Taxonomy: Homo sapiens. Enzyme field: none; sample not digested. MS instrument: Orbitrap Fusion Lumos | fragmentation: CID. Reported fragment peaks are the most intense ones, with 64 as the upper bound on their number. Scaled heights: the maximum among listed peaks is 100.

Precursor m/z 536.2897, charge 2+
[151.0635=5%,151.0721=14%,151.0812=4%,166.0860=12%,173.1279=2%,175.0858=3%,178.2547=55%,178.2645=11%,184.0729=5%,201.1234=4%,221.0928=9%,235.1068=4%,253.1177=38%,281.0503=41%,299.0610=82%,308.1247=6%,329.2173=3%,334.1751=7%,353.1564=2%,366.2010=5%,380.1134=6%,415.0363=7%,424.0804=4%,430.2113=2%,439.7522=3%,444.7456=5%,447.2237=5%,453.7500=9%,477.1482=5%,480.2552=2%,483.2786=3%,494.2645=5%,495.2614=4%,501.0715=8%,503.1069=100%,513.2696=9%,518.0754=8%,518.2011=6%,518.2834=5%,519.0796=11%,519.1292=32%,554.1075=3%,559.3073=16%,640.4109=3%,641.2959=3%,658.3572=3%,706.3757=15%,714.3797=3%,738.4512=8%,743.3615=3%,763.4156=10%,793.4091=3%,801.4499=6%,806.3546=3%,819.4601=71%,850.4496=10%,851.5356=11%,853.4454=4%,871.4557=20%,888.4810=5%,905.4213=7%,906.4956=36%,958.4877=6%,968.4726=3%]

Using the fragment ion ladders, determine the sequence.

The precursor sits at m/z 536.2897 with charge 2+, so the neutral mass is 1070.565 Da.

y series, read from the C-terminus, starting from water plus a proton (19.018):
y1 166.0860: +147.0682 = F
y2 253.1177: +87.0317 = S
y3 366.2010: +113.0833 = L/I
y4 513.2696: +147.0686 = F
y6 743.3615: +230.0919 = a gap that may be E + T, or M + V (this step gives no order)
y7 871.4557: +128.0942 = K
y8 958.4877: +87.0320 = S
Spacing between the final y ion and MH+: 113.08 = L/I

b series, reading in from the N-terminus, initial value a proton (1.007):
b2 201.1234: +200.1161 = a gap that may be L/I + S, or T + V (this step gives no order)
b3 329.2173: +128.0939 = K
b5 559.3073: +230.0900 = a gap that may be E + T, or M + V (this step gives no order)
b6 706.3757: +147.0684 = F
b7 819.4601: +113.0844 = L/I
b8 906.4956: +87.0355 = S
The whole peptide (MH+ - H2O) lies 147.07 above the last b ion, matching F

Putting the steps together: LSK<gap 230.0900>FLSF. This is not a full sequence. Leu and Ile weigh the same, so both are written L.

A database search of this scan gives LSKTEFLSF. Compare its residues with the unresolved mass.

230.0900: TE, 230.090 by calculation
The whole peptide comes to 1070.565 Da, against 1070.565 measured.

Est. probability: 99%
What each peak is:
m/z 166.0860: y1
m/z 173.1279: a2
m/z 201.1234: b2
m/z 235.1068: y2-H2O
m/z 253.1177: y2
m/z 329.2173: b3
m/z 366.2010: y3
m/z 444.7456: b8-H2O++
m/z 453.7500: b8++
m/z 495.2614: y4-H2O
m/z 513.2696: y4
m/z 559.3073: b5
m/z 706.3757: b6
m/z 743.3615: y6
m/z 801.4499: b7-H2O
m/z 819.4601: b7
m/z 853.4454: y7-H2O
m/z 871.4557: y7
m/z 888.4810: b8-H2O
m/z 906.4956: b8
m/z 958.4877: y8
Probably mixed in: AVMGASAAM[Oxidation]VF [z=2] - b5 430.2113, y6 641.2959, b9 806.3546, b10 905.4213